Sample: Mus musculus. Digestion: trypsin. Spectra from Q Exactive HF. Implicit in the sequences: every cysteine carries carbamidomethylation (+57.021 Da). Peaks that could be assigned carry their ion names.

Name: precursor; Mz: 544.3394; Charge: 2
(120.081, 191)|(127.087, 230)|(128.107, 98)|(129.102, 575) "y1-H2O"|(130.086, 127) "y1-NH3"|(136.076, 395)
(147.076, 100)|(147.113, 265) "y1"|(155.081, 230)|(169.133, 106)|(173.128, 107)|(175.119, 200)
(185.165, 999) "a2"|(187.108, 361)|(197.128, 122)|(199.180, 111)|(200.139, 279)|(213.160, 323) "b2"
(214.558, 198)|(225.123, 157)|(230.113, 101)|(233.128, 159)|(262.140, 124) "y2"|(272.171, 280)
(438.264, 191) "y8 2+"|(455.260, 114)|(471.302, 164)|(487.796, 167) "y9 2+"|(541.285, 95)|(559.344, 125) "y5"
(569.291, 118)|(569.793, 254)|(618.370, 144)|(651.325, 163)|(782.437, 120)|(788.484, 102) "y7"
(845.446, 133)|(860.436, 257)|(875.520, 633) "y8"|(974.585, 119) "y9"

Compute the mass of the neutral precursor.
A neutral mass of 1086.664 Da follows from (m/z − 1.00728) × 2.

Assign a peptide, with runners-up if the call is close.
IVSTKAILDK
Probability correct: 99%

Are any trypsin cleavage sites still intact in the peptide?
Total missed: 1 (after K5).